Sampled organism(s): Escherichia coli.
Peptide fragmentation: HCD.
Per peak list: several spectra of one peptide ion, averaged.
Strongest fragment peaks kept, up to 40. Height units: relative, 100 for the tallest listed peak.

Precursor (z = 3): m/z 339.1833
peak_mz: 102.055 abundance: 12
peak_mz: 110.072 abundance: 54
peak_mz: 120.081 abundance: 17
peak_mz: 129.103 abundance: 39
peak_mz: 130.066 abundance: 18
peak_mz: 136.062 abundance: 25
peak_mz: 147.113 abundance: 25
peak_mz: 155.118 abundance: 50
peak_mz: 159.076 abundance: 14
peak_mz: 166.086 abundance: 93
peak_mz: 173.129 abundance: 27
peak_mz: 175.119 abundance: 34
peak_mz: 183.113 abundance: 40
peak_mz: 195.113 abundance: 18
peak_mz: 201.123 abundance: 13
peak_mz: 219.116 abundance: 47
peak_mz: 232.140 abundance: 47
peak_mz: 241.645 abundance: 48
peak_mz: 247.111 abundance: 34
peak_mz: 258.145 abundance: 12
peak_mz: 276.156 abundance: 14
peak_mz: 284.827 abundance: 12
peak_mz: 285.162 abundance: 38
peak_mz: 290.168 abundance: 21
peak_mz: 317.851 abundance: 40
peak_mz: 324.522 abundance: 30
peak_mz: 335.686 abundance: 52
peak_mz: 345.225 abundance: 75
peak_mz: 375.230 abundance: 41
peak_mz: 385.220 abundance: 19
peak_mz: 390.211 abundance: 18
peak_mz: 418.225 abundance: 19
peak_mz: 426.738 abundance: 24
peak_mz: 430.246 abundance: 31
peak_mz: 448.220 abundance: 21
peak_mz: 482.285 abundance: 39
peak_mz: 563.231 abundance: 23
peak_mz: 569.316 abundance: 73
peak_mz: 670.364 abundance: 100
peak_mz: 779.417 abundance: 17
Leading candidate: VM[Oxidation]VTSHLGR
Posterior probability: 99%
Alternative assignments: none in contention
PTMs: oxidation on M2 | Molecular formula: C42H74N14O13S | Share of listed intensity explained: 58% | Bond coverage: 7 of 8 | Protein match: Phosphoglycerate kinase (pgk, P0A799) | Taxon: Escherichia coli | Order not fixed by the main ion series: V1-M2
Fragment matches: 175.119 y1, 232.140 y2, 345.225 y3, 482.285 y4, 241.645 y4(2+), 569.316 y5, 285.162 y5(2+), 670.364 y6, 335.686 y6(2+), 385.220 y7(2+), 247.111 b2, 276.156 y5-H2O(2+), 183.113 b2-CH4SO, 219.116 a2, 317.851 precursor-CH4SO(3+), 173.129 internal-VT-CO, 201.123 internal-VT, 110.072 imm(H)